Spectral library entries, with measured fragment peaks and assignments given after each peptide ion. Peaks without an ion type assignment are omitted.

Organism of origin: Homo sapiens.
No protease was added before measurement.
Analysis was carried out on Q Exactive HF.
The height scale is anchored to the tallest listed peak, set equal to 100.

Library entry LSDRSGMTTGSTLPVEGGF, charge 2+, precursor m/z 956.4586
    166.086(5.0) <y1>
    169.134(6.3) <internal-PV-CO>
    197.128(9.8) <internal-PV>
    211.144(1.1) <internal-LP>
    223.108(7.0) <y2>
    244.092(1.1) <internal-EGG>
    326.171(13.9) <internal-PVE>
    383.193(3.8) <internal-PVEG>
    391.161(1.6) <y4-H2O>
    409.172(6.3) <y4>
    440.215(1.1) <internal-PVEGG>
    472.252(1.7) <b4>
    587.284(2.3) <y6-H2O>
    588.767(4.0) <b12-H2O^2>
    605.293(58.3) <y6>
    645.311(1.3) <b13-H2O^2>
    718.375(5.5) <y7>
    747.342(2.2) <b7>
    848.387(1.2) <b8>
    1166.544(3.0) <a12>
    1176.530(5.1) <b12-H2O>
    1194.546(8.9) <b12>
    1279.630(53.9) <a13>
    1289.613(2.6) <b13-H2O>
    1307.626(100.0) <b13>
    1475.750(5.7) <a15>
    1503.760(13.0) <b15>
    1632.773(2.0) <b16>
Probability correct: 0.99

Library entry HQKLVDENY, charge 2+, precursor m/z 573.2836
    84.045(8.3) <immonium E-H2O>
    84.082(9.4) <immonium K-NH3>
    86.097(40.9) <immonium L/I>
    87.056(6.6) <immonium N>
    101.072(7.1) <immonium Q>
    102.055(19.0) <immonium E>
    110.072(98.3) <immonium H>
    136.076(100.0) <immonium Y>
    182.082(45.0) <y1>
    215.103(7.1) <internal-VD>
    217.082(8.8) <internal-DE-CO>
    227.067(6.1) <internal-DE-H2O>
    244.093(9.5) <internal-EN>
    245.077(25.3) <internal-DE>
    249.099(16.1) <b2-NH3>
    266.125(37.0) <b2>
    279.097(16.4) <y2-NH3>
    296.124(26.2) <y2>
    394.219(8.1) <b3>
    482.749(24.5) <b8^2>
    489.294(16.7) <b4-H2O>
    507.306(9.3) <b4>
    564.770(10.2) <precursor-NH3^2>
    606.373(31.0) <b5>
    703.386(8.8) <b6-H2O>
    721.401(56.9) <b6>
    822.454(25.6) <a7>
    832.434(8.7) <b7-H2O>
    850.445(59.6) <b7>
    880.438(11.2) <y7>
    947.460(36.3) <b8-NH3>
    964.486(11.2) <b8>
Probability correct: 0.99

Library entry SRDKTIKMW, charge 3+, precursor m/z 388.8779
    84.082(72.4) <immonium K-NH3>
    86.097(76.1) <immonium L/I>
    104.053(17.3) <immonium M>
    159.092(98.5) <immonium W>
    205.098(50.4) <y1>
    244.141(9.5) <b2>
    285.653(6.5) <b5-H2O^2>
    336.138(26.5) <y2>
    359.168(35.2) <b3>
    373.227(6.4) <internal-IKM>
    400.229(5.6) <internal-RDK>
    464.232(48.5) <y3>
    474.276(6.4) <internal-TIKM>
    480.769(7.3) <b8^2>
    487.262(100.0) <b4>
    577.317(23.3) <y4>
    588.309(13.9) <b5>
    673.401(11.1) <a6>
    701.395(31.7) <b6>
    829.489(74.5) <b7>
    942.517(49.6) <b8-H2O>
Probability correct: 0.99

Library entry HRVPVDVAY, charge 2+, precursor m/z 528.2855
    110.072(2.9) <immonium H>
    136.076(6.6) <immonium Y>
    182.081(13.8) <y1>
    253.118(7.0) <y2>
    294.167(1.3) <b2>
    393.236(1.3) <b3>
    437.749(3.7) <b8^2>
    704.384(100.0) <b6>
    803.453(37.1) <b7>
    846.494(3.5) <a8>
    874.488(5.3) <b8>
Probability correct: 0.99

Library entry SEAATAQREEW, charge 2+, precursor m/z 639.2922
    115.087(3.1) <internal-AA-CO>
    143.082(3.1) <internal-AA>
    155.082(2.3) <internal-AT-H2O>
    159.092(4.4) <immonium W>
    173.093(2.5) <internal-AT>
    189.087(36.3) <a2>
    205.097(17.0) <y1>
    217.082(78.0) <b2>
    288.119(48.4) <b3>
    316.129(4.9) <y2-H2O>
    359.157(4.6) <b4>
    442.195(4.9) <b5-H2O>
    486.729(3.1) <y8-H2O^2>
    522.250(3.5) <y9-H2O^2>
    619.285(14.2) <y4>
    729.332(7.1) <y5-H2O>
    747.342(25.8) <y5>
    815.394(3.8) <b8>
    818.382(60.5) <y6>
    919.427(100.0) <y7>
    944.445(5.0) <b9>
    990.463(54.5) <y8>
    1043.498(4.9) <y9-H2O>
    1061.504(77.9) <y9>
    1073.484(33.3) <b10>
Probability correct: 0.99